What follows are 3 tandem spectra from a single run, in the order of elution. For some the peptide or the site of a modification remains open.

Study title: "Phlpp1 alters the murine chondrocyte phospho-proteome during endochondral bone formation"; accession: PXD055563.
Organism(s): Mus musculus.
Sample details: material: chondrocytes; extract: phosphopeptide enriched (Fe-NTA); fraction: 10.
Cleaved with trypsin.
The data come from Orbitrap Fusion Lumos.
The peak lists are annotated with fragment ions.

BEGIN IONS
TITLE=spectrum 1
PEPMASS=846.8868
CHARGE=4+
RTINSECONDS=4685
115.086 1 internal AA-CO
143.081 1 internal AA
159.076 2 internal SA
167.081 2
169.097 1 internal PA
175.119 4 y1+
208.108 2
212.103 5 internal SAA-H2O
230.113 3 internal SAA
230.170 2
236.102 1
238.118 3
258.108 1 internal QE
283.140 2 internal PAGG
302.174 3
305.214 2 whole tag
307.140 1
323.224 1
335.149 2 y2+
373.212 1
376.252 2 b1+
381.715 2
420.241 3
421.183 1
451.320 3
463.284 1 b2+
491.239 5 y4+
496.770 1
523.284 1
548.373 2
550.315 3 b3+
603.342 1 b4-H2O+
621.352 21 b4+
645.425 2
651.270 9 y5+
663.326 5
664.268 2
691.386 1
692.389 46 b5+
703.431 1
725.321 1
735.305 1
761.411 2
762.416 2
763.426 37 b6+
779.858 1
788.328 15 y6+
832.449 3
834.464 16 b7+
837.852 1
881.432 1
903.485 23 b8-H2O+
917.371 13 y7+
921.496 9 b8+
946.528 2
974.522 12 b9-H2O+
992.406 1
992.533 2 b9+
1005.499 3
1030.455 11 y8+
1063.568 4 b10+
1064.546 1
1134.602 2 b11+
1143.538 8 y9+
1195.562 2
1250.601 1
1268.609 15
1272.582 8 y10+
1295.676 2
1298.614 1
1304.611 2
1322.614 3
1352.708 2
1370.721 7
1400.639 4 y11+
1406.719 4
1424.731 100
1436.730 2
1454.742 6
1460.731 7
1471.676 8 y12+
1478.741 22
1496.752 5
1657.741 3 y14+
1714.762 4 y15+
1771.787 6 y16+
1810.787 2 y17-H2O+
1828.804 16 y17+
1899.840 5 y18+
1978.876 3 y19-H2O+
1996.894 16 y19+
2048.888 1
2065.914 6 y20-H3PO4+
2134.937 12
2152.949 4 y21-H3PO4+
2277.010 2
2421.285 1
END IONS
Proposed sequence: [TMTpro]-ASSAAAASAAASS[Phospho]PAGGGGEAQELLEHC[Carbamidomethyl]GVC[Carbamidomethyl]R, strong; [TMTpro]-ASSAAAASAAAS[Phospho]SPAGGGGEAQELLEHC[Carbamidomethyl]GVC[Carbamidomethyl]R, very weak
The doubt is over which residue is modified.
Calculated mass: 3383.5196 Da; Bond coverage: 28 of 31; Organism: Mus musculus; Cleavage: one end was not made by the enzyme

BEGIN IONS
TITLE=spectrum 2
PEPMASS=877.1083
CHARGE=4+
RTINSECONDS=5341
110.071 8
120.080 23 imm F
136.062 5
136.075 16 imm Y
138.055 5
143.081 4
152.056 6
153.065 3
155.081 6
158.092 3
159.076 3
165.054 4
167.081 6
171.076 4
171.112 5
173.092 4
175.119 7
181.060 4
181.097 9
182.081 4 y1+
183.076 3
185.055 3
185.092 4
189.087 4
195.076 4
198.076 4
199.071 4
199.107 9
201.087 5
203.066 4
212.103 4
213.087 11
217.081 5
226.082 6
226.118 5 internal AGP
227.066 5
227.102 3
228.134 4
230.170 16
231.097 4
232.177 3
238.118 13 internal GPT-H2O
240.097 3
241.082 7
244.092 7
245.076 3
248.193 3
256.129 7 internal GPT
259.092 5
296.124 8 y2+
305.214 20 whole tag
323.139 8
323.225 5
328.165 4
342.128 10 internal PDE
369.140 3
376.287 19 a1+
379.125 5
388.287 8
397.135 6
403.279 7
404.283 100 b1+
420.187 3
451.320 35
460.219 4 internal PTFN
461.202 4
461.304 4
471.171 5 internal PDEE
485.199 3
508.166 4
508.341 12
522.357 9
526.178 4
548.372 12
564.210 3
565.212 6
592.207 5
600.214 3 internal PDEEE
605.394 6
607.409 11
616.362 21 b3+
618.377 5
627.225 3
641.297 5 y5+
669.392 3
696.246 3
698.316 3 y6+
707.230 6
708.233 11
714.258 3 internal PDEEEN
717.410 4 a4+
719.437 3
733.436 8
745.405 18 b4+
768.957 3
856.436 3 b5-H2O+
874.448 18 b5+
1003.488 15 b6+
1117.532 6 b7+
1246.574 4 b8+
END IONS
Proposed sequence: [TMTpro]-VPDEEENEESDTETSTSDS[Phospho]AAEAGPTFNY, very weak; [TMTpro]-VPDEEENEES[Phospho]DTETSTSDSAAEAGPTFNY, very weak; [TMTpro]-VPDEEENEESDTETSTS[Phospho]DSAAEAGPTFNY, very weak; [TMTpro]-VPDEEENEESDTETS[Phospho]TSDSAAEAGPTFNY, very weak
The doubt is over which residue is modified.

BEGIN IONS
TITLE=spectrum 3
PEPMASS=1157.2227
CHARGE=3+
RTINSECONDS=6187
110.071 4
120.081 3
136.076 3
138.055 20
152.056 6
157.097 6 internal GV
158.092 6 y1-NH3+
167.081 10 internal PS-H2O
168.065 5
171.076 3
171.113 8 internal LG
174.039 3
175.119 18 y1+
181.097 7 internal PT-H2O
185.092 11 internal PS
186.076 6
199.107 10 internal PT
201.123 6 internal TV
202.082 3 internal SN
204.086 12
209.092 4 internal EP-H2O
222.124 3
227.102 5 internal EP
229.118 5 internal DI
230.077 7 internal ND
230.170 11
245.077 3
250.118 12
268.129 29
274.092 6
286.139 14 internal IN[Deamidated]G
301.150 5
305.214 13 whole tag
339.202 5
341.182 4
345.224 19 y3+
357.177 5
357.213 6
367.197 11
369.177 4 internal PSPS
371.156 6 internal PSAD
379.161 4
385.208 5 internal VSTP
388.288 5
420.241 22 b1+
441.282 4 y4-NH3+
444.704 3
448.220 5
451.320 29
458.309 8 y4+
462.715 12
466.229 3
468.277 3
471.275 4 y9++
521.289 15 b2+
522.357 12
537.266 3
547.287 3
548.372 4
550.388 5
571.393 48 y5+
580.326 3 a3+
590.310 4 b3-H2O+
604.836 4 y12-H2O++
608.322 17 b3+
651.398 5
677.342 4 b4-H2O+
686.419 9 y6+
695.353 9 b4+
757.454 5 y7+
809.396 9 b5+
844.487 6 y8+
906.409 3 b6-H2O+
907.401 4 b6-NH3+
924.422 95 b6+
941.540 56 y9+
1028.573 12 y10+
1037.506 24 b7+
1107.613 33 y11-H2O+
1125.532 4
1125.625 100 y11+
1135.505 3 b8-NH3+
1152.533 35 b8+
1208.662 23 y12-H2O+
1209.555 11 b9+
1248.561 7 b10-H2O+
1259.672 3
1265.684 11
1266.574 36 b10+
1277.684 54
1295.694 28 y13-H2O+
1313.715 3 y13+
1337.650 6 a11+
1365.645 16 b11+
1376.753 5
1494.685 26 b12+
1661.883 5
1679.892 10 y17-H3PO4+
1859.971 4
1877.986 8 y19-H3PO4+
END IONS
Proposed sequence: [TMTpro]-DTSSNDIN[Deamidated]GGVEPTPS[Phospho]TVSTPSPSADLLGLR, strong
Calculated mass: 3468.6470 Da; Bond coverage: 23 of 30; Organism: Mus musculus